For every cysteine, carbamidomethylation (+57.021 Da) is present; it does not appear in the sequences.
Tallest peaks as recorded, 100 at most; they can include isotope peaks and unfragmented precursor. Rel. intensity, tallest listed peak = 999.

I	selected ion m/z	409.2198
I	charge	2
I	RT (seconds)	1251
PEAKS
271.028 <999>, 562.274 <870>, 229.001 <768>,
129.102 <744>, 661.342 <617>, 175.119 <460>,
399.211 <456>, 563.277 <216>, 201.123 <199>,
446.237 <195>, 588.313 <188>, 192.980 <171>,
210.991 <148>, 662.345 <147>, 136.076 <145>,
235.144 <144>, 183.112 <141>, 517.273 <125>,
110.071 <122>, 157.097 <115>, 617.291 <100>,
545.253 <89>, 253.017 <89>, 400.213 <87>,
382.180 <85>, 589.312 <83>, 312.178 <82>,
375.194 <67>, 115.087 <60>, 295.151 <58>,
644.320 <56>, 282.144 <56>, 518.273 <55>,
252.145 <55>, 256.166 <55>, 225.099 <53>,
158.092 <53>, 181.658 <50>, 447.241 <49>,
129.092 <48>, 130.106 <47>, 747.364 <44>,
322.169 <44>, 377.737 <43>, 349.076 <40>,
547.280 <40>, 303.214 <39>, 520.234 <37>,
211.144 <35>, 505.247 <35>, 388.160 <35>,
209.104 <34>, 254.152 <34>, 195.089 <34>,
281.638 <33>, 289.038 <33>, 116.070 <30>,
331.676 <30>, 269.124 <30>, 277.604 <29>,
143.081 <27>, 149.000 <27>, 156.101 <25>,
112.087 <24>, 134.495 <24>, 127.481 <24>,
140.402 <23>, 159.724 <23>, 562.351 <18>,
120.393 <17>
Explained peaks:
- y1, 175.119
- y2, 312.178
- y3, 399.211
- y4, 562.274
- y4²⁺, 281.638
- y5, 661.342
- b2, 157.097
- b3, 256.166
- y1-NH3, 158.092
- y2-NH3, 295.151
- y3-NH3, 382.180
- y4-NH3, 545.253
- y5-NH3, 644.320
- a2, 129.102
- int. SH, 225.099
- int. YSH, 388.160
- H immonium, 110.071
- R-NH3 immonium, 112.087
- Y immonium, 136.076
- a2 M+1, 130.106
- y3 M+1, 400.213
- y4 M+1, 563.277
- y5 M+1, 662.345
Peptide: GVVYSHR
P(correct): 99%
Could also be: none
Formula: C36H56N12O10; Precursor mass error: +1.0 ppm; Share of listed intensity explained: 50%; Protein's organism: Mycobacterium tuberculosis; Observed mass: 816.425 Da; Order not shown by the fragments: G1-V2

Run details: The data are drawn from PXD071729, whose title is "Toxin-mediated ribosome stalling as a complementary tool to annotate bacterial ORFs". The sample is from Mycobacterium tuberculosis H37Rv. Enzymatic digestion was performed using trypsin. Instrument used: Orbitrap Eclipse.